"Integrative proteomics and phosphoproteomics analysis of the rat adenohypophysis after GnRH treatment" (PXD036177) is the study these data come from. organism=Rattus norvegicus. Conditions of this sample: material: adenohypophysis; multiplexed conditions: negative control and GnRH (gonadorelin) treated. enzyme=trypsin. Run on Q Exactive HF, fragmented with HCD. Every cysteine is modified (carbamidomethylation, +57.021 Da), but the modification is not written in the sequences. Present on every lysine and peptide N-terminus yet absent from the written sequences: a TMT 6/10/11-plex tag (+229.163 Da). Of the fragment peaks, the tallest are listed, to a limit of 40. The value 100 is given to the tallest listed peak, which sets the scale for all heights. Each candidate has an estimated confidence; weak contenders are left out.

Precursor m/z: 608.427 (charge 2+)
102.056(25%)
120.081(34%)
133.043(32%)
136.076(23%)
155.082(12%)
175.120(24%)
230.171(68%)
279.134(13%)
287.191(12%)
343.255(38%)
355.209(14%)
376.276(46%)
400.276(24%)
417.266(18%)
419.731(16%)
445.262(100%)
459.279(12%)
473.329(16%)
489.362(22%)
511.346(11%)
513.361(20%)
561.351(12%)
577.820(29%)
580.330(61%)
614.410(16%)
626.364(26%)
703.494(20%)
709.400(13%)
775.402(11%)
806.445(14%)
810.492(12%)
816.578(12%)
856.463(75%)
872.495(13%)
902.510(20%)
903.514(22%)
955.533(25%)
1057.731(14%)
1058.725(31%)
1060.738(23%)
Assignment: GLLTLLK
Confidence: tentative
Other possibilities: GLLTILK [speculative]; IGITILK [speculative]
Neutral mass: 1214.839 Da
Peak assignments under the best match: 230.171 cleaved tag, 287.191 b1, 376.276 y1, 400.276 b2, 489.362 y2, 513.361 b3, 614.410 b4, 703.494 y4, 816.578 y5